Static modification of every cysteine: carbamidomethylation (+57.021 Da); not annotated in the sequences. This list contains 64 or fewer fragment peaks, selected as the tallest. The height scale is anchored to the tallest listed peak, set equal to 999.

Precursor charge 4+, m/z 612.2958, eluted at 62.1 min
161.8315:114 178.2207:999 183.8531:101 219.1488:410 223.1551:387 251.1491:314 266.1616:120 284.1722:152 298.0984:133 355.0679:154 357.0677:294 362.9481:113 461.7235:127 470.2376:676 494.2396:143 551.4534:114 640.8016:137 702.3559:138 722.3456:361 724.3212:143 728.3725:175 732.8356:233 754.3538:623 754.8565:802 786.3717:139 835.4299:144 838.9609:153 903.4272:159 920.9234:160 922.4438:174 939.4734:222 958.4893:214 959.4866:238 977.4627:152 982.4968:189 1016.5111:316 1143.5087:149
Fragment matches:
* 284.1722 = y2 +HK
* 728.3725 = y5 +DSK[GG]
* 939.4734 = y7 +PN
* 470.2376 = y7++
* 732.8356 = y11++
* 251.1491 = b2 +HL
* 494.2396 = b4 +NE
* 722.3456 = b6 +ID
* 835.4299 = b7 +L
* 982.4968 = b8 +F
* 754.3538 = b12++
* 266.1616 = y2-H2O
* 922.4438 = y7-NH3
* 461.7235 = y7-NH3++
* 724.3212 = y11-NH3++
* 223.1551 = a2
* 298.0984 = internal-HC
* 754.8565 = b12++ M+1
Top hit: HLNEIDLFHCIDPNDSK[GG]HK, probability 90%
Mods: a diglycine remnant of ubiquitin on K17; Bonds covered: 8 of 18; From protein: Prostaglandin E synthase 3 (PTGES3, Q15185); Measured neutral mass: 2445.154 Da

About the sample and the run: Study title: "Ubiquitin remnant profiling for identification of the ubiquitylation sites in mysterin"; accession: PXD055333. The origin of the sample is Homo sapiens. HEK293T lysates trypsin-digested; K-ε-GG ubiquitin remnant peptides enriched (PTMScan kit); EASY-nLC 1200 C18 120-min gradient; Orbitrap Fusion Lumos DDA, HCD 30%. Sample conditions: strain: HEK293T; material: cells; genotype: mysterin ATPase mutant (K2426A/K2775A) overexpression; extract: K-ε-GG ubiquitin remnant peptide enrichment. Enzyme: trypsin. Mass spectrometer: Orbitrap Fusion Lumos. Fragmentation method: HCD.